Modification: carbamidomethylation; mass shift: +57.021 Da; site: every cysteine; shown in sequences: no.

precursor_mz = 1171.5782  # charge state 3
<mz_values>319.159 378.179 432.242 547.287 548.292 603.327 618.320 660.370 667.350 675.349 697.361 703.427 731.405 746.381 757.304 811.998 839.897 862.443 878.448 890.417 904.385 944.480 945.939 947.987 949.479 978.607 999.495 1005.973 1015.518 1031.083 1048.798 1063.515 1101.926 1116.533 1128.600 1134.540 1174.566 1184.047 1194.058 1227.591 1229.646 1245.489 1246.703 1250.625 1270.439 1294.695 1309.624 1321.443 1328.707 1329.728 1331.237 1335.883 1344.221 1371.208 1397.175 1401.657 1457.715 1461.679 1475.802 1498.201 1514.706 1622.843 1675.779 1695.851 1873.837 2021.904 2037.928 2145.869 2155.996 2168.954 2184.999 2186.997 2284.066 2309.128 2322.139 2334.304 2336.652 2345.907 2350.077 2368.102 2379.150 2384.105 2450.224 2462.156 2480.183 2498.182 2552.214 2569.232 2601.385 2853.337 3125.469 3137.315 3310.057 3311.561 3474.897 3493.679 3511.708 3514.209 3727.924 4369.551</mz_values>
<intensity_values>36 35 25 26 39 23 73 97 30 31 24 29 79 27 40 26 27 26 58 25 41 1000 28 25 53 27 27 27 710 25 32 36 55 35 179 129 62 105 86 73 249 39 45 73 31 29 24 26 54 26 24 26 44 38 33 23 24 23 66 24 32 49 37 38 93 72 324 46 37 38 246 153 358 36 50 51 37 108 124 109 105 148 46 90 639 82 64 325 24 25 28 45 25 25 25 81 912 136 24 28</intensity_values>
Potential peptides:
1. FTGAGILAM(+15.99)ANAGPDTNGSQFFVTLAPTQWLDGK, probability 99%
Mods: oxidation on M9
Calculated mass: 3511.7082 Da
Taxon: Mus musculus
Neutral mass: 3511.713 Da
What each peak is: 319.16 y3; 432.24 y4; 547.29 b6; 618.32 y5; 660.37 b7; 731.41 b8; 746.38 y6; 878.45 b9; 944.48 y8; 947.99 y17++; 949.48 b10; 1015.52 y9; 1063.52 b11; 1116.53 b12-H2O; 1128.60 y10; 1174.57 b13-NH3; 1229.65 y11; 1309.62 y25-NH3++; 1328.71 y12; 1475.80 y13; 1622.84 y14; 1675.78 b18; 1873.84 b20-NH3; 2037.93 b21; 2185.00 b22; 2284.07 b23; 2322.14 y21; 2368.10 b24-NH3; 2379.15 y22; 2450.22 y23; 2480.18 b25-H2O; 2498.18 b25; 2552.21 b26-NH3; 2569.23 b26; 2853.34 y27

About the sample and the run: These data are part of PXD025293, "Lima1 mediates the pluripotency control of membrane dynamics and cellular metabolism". The sample was prepared from Mus musculus. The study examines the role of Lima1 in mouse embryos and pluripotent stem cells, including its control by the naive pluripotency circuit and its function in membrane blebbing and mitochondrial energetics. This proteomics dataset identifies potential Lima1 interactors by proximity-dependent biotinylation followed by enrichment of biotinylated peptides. The sample: treatment: proximity-dependent biotinylation of Lima1 interactors; extract: anti-biotin antibody enrichment of biotinylated peptides. The enzyme used for digestion was trypsin. Note that the instrument was timsTOF Pro. Fragment m/z values are singly charged equivalents where a charge could be assigned, and as recorded otherwise.